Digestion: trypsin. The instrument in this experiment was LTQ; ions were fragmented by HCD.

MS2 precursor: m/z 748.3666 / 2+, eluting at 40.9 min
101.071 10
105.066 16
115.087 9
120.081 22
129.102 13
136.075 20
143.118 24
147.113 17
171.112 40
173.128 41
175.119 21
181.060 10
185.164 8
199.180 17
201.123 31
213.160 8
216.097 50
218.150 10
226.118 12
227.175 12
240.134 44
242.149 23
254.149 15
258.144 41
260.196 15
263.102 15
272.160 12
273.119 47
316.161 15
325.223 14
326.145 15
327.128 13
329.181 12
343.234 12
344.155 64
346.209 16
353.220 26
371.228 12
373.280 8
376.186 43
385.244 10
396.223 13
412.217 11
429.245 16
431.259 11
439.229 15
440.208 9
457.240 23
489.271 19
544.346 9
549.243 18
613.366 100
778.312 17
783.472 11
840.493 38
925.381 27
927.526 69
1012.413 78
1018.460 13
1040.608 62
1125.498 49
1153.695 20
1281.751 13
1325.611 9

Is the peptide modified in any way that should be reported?
Nope.

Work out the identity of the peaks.
1012.41 y8 | 1125.50 y9 | 240.13 b3-H2O | 258.14 b3 | 171.11 b2 | 925.38 y7 | 353.22 b4-H2O | 143.12 a2 | 120.08 imm(F) | 175.12 y1 | 549.24 y4 | 778.31 y6 | 254.15 int(ASI-H2O) | 343.23 a4 | 371.23 b4 | 272.16 int(ASI) | 385.24 int(ASIL) | 1325.61 y11

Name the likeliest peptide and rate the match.
VASILSFNDNMER (confidence 99%)

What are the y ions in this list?
y1, y4, y6, y7, y8, y9 and y11.

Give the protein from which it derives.
Phytochrome-associated serine/threonine-protein phosphatase 1 (FYPP1, Q9SX52), residues 266 to 278; number of other genes with the same peptide: 1.

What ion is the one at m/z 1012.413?
The ion y8 accounts for m/z 1012.413: the last 8 residues (SFNDNMER), charge 1+.